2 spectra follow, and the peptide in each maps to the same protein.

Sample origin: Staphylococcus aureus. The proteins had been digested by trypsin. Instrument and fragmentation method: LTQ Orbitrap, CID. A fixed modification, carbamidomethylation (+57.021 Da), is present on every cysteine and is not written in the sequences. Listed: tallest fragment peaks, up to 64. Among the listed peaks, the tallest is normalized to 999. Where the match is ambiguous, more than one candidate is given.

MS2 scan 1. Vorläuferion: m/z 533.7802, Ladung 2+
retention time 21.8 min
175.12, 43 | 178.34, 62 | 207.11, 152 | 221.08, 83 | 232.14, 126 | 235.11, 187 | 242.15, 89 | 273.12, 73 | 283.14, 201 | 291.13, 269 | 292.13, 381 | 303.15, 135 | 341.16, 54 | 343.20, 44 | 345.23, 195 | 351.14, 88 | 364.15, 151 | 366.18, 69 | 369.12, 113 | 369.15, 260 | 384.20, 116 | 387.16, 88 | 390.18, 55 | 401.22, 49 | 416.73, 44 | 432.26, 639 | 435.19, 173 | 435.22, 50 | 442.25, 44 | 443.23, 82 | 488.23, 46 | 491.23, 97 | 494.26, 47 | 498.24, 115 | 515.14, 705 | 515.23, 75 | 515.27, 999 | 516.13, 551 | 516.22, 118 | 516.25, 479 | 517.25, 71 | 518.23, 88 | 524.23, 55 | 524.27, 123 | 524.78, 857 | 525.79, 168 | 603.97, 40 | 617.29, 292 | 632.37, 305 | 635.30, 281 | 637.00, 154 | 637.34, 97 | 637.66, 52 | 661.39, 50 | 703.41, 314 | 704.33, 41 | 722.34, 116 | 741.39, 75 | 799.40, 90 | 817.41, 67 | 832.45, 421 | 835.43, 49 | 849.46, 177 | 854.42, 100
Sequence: AYEATVSIGR - near certain
Assigned peaks: y1 = 175.12, y2 = 232.14, y3 = 345.23, y4 = 432.26, y6 = 632.37, y7 = 703.41, y8 = 832.45, y8^2 = 416.73, b2 = 235.11, b3 = 364.15, b4 = 435.19, b6 = 635.30, b7 = 722.34, b8 = 835.43, b5-H2O = 518.23, b6-H2O = 617.29, b7-H2O = 704.33, b8-H2O = 817.41, a2 = 207.11, p-H2O^2 = 524.78

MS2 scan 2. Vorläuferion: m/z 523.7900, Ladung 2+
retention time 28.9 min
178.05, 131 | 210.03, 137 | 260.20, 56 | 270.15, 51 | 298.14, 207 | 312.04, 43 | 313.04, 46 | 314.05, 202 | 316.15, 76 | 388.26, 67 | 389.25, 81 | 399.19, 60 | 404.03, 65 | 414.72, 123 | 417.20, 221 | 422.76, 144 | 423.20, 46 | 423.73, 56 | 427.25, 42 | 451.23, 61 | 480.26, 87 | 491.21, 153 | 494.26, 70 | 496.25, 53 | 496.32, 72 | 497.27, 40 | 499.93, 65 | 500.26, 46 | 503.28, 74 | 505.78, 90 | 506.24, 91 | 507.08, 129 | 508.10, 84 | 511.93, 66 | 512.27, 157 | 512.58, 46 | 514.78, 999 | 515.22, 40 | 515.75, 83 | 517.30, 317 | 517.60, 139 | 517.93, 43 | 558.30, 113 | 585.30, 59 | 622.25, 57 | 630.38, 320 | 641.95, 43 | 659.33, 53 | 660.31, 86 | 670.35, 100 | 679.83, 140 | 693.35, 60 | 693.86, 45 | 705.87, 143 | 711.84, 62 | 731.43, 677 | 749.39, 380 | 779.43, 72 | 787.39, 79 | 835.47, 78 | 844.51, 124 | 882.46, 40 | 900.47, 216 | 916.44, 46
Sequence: DSLTLEQIK - near certain
Assigned peaks: y2 = 260.20, y3 = 388.26, y4 = 517.30, y5 = 630.38, y6 = 731.43, y7 = 844.51, y7^2 = 422.76, b3 = 316.15, b4 = 417.20, b6 = 659.33, b7 = 787.39, b8 = 900.47, b3-H2O = 298.14, b4-H2O = 399.19, b5-H2O = 512.27, b8-H2O = 882.46, p-H2O^2 = 514.78

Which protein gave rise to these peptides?
tRNA pseudouridine synthase B (truB, P65854).

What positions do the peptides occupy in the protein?
AYEATVSIGR (66-75), DSLTLEQIK (211-219).

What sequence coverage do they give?
19 of the 305 residues, or 6%.